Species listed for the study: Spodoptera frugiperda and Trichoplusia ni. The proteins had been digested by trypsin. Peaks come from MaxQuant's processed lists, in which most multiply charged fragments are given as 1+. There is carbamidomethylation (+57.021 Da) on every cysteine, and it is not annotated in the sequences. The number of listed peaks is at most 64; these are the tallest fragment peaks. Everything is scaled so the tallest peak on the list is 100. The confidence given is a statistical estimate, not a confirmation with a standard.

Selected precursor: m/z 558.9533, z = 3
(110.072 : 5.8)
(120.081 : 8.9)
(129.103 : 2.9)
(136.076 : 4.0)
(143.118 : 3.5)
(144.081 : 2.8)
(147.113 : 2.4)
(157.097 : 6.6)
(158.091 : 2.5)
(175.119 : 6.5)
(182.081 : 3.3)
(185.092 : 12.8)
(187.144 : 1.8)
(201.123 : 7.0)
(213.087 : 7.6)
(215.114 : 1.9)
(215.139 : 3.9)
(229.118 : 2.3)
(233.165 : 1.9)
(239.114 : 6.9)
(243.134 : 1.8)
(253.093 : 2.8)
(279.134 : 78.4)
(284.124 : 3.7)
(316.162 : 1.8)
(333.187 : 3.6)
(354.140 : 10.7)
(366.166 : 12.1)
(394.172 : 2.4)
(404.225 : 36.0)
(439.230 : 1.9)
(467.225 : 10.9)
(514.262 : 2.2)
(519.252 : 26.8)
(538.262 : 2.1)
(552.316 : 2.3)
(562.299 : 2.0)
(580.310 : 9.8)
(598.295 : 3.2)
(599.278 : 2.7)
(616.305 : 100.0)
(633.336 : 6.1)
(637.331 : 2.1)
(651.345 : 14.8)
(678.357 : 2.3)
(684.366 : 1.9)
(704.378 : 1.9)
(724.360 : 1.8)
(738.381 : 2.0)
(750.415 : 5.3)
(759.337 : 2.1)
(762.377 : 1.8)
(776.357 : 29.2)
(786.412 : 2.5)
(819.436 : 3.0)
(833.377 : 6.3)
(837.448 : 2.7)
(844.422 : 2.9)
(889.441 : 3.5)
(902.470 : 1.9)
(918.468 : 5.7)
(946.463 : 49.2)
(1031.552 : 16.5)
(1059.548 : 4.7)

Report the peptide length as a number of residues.
15 residues long.

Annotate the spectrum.
- 175.119: y1
- 333.187: y3
- 404.225: y4
- 519.252: y5
- 616.305: y6
- 786.412: y8
- 776.357: b6
- 889.441: b7
- 946.463: b8
- 1059.548: b9
- 158.091: y1-NH3
- 215.114: y2-NH3
- 316.162: y3-NH3
- 598.295: y6-H2O
- 599.278: y6-NH3
- 759.337: b6-NH3
- 918.468: a8
- 1031.552: a9
- 185.092: PD-CO internal
- 201.123: ID-CO internal
- 213.087: PD internal
- 215.139: EI-CO internal
- 229.118: ID internal
- 243.134: EI internal
- 284.124: PDA internal
- 514.262: DREI internal
- 120.081: immonium F

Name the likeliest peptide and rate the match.
FDREIDIGIPDATGR
Reliability: secure
Close rivals: none

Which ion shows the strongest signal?
The identity of the m/z 616.305 peak is y6: the last 6 residues (PDATGR), charge 1+.

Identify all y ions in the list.
y1, y3, y4, y5, y6 and y8.

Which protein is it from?
vesicle-fusing ATPase (LOC118265900, A0A2H1V392, Spodoptera frugiperda), residues 362 to 376 (shared; other genes: 1).